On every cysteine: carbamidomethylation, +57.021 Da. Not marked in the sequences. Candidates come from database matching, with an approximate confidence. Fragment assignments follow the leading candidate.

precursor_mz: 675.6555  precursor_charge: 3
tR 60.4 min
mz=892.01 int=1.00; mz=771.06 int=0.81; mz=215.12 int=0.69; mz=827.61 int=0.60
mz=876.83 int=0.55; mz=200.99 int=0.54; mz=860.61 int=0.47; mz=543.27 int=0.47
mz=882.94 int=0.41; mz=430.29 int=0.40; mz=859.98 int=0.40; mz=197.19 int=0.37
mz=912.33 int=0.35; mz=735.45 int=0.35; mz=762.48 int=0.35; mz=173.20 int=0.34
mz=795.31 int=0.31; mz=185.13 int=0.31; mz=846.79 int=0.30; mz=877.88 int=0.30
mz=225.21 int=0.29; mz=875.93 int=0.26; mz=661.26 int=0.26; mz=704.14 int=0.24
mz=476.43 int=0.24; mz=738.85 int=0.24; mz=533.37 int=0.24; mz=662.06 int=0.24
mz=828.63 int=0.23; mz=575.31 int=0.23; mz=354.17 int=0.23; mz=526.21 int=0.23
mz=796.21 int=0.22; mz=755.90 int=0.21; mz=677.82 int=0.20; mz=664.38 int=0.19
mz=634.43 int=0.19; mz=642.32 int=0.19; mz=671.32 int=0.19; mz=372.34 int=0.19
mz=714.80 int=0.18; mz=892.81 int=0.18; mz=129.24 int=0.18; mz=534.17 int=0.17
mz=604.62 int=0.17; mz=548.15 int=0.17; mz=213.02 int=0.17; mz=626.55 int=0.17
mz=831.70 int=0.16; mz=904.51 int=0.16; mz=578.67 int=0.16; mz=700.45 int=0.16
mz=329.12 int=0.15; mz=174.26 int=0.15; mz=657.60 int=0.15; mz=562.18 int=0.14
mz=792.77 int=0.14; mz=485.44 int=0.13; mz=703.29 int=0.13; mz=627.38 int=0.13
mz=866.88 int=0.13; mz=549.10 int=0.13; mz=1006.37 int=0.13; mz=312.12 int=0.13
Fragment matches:
a2	215.12
b2-18	225.21
b3-18	354.17
b3	372.34
b4	485.44
y9^2	526.21
y4	533.37
y6	661.26
b6	671.32
y11^2	677.82
y12^2	735.45
y13^2	771.06
y14^2	827.61
b15^2	876.83
y15^2	892.01
Top hit: EIELADRFENM[+15.9949]GAQMVR
Match confidence: strong, 90%
Close rivals: EIELADRFENMGAQM[+15.9949]VR (very weak, 5%)
The site of the modification is ambiguous.
Modified residues: oxidation on M11; Formula: C84H137N25O29S2; Monoisotopic mass: 2023.9455 Da; Mass error: -0.4 ppm; Bond coverage: 9 of 16; Order not shown by the fragments: E1-I2, R7-F8, E9-M11, G12-A13, Q14-M15, V16-R17

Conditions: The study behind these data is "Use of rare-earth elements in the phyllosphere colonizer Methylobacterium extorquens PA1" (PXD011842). The sample was taken from Methylorubrum extorquens PA1. The sample: strain: PA1; material: bacterial cells. Digested with trypsin. The measurements used Orbitrap Fusion as the mass spectrometer and HCD for fragmentation. Fragment masses are of low resolution, good to about 0.5 m/z.